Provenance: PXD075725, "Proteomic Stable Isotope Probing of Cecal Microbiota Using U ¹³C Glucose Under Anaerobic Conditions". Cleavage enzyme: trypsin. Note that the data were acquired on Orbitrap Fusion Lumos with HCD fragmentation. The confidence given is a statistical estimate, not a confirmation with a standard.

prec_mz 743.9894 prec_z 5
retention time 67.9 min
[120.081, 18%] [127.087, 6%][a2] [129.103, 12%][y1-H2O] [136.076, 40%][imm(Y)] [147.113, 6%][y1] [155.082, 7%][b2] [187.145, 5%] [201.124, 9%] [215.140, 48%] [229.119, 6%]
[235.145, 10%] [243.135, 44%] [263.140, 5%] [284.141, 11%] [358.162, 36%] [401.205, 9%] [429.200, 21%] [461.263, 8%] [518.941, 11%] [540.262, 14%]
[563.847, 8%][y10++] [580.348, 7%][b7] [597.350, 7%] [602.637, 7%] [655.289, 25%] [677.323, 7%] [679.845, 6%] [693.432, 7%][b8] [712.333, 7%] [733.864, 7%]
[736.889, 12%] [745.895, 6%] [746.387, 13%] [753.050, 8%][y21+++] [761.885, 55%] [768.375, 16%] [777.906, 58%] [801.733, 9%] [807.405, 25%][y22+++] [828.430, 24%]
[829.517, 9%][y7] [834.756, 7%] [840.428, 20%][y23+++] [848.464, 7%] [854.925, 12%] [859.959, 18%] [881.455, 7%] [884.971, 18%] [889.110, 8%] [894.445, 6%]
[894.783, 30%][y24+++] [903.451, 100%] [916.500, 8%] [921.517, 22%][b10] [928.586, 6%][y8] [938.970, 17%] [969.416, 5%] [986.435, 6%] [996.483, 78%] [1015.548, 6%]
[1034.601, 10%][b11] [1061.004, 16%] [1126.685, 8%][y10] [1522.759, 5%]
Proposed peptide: GPLGAALLNNLYVYNGAEHGHEANNPTVIDINKVK
Probability correct: 90%
Also possible: n/a
Modified residues: none
Formula: C165H259N47O51
Mass error: -0.3 ppm
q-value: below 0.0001
Neutral mass: 3714.911 Da